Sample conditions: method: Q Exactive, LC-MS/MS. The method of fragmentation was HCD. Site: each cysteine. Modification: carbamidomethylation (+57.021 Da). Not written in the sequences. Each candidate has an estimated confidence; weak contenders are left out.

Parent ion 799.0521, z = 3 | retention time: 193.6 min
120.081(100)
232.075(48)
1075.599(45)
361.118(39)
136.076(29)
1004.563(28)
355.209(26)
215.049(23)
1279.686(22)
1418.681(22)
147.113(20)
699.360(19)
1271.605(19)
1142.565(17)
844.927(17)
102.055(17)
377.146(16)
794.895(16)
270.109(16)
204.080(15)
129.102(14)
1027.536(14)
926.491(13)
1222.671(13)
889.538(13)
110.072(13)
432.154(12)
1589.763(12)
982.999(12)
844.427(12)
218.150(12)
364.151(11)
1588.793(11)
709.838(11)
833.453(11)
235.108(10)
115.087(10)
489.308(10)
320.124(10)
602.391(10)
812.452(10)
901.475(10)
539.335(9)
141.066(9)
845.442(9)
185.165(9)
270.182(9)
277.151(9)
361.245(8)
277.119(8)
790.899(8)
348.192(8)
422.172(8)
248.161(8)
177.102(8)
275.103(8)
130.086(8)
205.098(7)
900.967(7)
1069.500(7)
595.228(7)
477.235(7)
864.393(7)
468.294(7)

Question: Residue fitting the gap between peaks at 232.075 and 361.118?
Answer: The spacing comes out at 129.043. That corresponds to glutamate (E), residue mass 129.043.

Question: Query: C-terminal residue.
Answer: It is lysine (K).

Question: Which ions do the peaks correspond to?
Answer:
immonium E: 102.055
immonium H: 110.072
immonium F: 120.081
y1-H2O: 129.102
y1-NH3: 130.086
immonium Y: 136.076
y1: 147.113
a2: 204.080
y2: 218.150
b2: 232.075
int(AY): 235.108
int(LVG): 270.182
int(FE): 277.119
int(AYL): 348.192
y3: 355.209
b3: 361.118
int(EAY): 364.151
b4: 432.154
y4: 468.294
int(EAYL): 477.235
y5: 539.335
y6: 699.360
y12 2+: 709.838
y14 2+: 794.895
y7: 812.452
y15 2+: 844.427
y15 2+ isotope: 844.927
b8: 864.393
y16 2+: 900.967
y16 2+ isotope: 901.475
y8: 926.491
y9: 1027.536
y10: 1142.565
y11: 1271.605
y12: 1418.681
y14: 1588.793

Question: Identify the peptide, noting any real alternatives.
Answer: ACEAYLVGLFEDTNLCAIHAK (prob. 0.99)

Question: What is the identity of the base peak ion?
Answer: m/z 120.081 is immonium F: the immonium ion of phenylalanine.

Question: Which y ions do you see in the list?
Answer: y1, y2, y3, y4, y5, y6, y7, y8, y9, y10, y11, y12, y14, y15 and y16.

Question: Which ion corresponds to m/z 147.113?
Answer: The peak at m/z 147.113 belongs to y1, i.e. the last residue (K), charge 1+.

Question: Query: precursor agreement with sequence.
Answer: Expected m/z 799.0522; deviation -0.1 ppm.